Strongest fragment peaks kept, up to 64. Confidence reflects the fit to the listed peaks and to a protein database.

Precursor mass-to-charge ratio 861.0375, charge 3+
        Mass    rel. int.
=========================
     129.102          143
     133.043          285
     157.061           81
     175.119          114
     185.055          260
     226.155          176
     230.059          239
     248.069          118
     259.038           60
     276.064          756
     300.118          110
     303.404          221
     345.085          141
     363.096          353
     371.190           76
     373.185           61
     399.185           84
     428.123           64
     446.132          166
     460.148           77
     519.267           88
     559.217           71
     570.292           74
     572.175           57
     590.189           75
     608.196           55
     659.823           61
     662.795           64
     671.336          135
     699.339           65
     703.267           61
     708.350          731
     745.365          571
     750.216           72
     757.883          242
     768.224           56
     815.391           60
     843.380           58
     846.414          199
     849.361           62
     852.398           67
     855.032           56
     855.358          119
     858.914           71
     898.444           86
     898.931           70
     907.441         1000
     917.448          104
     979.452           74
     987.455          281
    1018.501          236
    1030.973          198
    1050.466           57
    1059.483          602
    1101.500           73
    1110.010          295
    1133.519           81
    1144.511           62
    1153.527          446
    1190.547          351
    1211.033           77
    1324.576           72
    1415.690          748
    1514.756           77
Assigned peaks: 175.119 -> y1 +R | 519.267 -> y4 +C(cam)AL | 745.365 -> y6 +PE | 373.185 -> y6^2 | 846.414 -> y7 +T | 917.448 -> y8 +A | 1018.501 -> y9 +T | 1133.519 -> y10 +D | 1190.547 -> y11 +G | 659.823 -> y12^2 +K | 1415.690 -> y13 +P | 708.350 -> y13^2 | 1514.756 -> y14 +V | 757.883 -> y14^2 | 815.391 -> y15^2 +D | 858.914 -> y16^2 +S | 907.441 -> y17^2 +P | 987.455 -> y18^2 +C(cam) | 1030.973 -> y19^2 +S | 1059.483 -> y20^2 +G | 1110.010 -> y21^2 +T | 1153.527 -> y22^2 +S | 1211.033 -> y23^2 +D | 276.064 -> b2 +C(cam)D | 363.096 -> b3 +S | 608.196 -> b6 +TGS | 768.224 -> b7 +C(cam) | 699.339 -> y13-H2O^2 | 898.444 -> y17-H2O^2 | 898.931 -> y17-NH3^2 | 1050.466 -> y20-H2O^2 | 1101.500 -> y21-NH3^2 | 1144.511 -> y22-H2O^2 | 345.085 -> b3-H2O | 446.132 -> b4-H2O | 590.189 -> b6-H2O | 750.216 -> b7-H2O | 133.043 -> a1 | 248.069 -> a2 | 855.032 -> precursor-H2O^3 | 855.358 -> precursor-NH3^3 | 226.155 -> int(PK) | 300.118 -> int(PSD) | 371.190 -> int(TATP) | 399.185 -> int(PSDV) | 460.148 -> int(C(cam)PSD)
Possible peptides: {"C(cam)DSTGSC(cam)PSDVPKGDTATPEC(cam)ALR": "near certain"}
Modified residues: carbamidomethylation on C1, carbamidomethylation on C7 and carbamidomethylation on C21 | Formula: C101H165N31O42S3 | Theoretical neutral mass: 2580.0891 Da | Error: +0.6 ppm | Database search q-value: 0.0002 | Residues whose order the peaks leave open: P19-E20, C21-L23

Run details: Proteolysis was carried out with trypsin. Fragmentation = HCD.